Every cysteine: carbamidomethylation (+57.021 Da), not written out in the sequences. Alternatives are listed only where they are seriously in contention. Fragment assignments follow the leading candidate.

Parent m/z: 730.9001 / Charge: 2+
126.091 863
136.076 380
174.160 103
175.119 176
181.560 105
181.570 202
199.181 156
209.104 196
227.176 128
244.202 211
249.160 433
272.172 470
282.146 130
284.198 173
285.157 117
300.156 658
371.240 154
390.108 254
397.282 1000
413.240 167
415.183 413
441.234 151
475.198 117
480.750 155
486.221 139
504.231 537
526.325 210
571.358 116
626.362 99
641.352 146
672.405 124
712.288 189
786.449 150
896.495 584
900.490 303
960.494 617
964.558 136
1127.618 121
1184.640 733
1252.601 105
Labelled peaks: y1 +R = 175.119, y2 +P = 272.172, y3 +V = 371.240, y5 +SL = 571.358, y6 +T = 672.405, y7 +N = 786.449, y8 +N = 900.490, y10 +GK[Acetyl] = 1127.618, y11 +G = 1184.640, a2 = 249.160, int. GGK[Acetyl] = 285.157, Imm-K(ac)-NH3 = 126.091, Imm-Y = 136.076
ID: YLGGK[Acetyl]NNTSLVPR (near certain, 99%)
Formula: C64H105N19O20
Error: +5.0 ppm
Bonds covered: 9 of 12
Protein: Chitin synthase regulator SKT5 (SKT5, P34226)
Position in protein: 183-195
Organism: Saccharomyces cerevisiae
Residues whose order the peaks leave open: Y1-L2, G4-K5, S9-L10

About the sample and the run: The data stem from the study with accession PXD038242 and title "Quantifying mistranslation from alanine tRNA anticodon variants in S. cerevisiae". Organism of origin: Saccharomyces cerevisiae. Sample conditions: material: cells; medium: medium lacking leucine and uracil. Digestion protease: trypsin. The spectra come from Orbitrap Eclipse, and fragmentation was by HCD.